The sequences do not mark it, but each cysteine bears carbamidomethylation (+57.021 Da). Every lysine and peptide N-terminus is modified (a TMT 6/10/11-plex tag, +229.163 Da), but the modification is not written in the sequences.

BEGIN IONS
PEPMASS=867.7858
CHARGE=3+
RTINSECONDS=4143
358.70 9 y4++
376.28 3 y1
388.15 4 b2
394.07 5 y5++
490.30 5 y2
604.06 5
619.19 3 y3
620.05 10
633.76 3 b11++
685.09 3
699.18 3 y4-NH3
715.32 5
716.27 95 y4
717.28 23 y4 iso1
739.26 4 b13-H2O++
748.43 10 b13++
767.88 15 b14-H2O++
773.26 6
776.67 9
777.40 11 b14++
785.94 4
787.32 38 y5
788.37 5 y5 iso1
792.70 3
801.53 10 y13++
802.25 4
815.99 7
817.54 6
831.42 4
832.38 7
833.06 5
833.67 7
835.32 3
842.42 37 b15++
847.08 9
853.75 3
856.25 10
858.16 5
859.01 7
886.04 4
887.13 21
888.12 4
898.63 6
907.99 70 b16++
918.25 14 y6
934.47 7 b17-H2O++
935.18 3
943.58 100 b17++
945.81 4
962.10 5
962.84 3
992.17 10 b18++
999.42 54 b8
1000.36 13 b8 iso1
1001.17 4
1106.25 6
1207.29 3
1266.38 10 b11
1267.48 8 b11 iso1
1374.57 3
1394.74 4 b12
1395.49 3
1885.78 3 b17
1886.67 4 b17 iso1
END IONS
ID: ASPGTQDLPGIQTGMMAPENK [0.99]
Modifications: only the fixed ones
Elemental formula: C105[13C]8H187N27[15N]2O36S2
Monoisotopic mass: 2600.3344 Da
Precursor mass error: +0.4 ppm
Share of listed intensity explained: 75%
Cleavages seen: 12 of 20
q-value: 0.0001
Species: Mus musculus
Precursor neutral mass: 2600.336 Da

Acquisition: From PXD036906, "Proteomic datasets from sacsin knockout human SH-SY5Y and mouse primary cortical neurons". The biological source of the sample is Mus musculus. Digestion: trypsin. The technique used to fragment the peptides was CID. The fragment scans are low resolution (about ±0.5 m/z).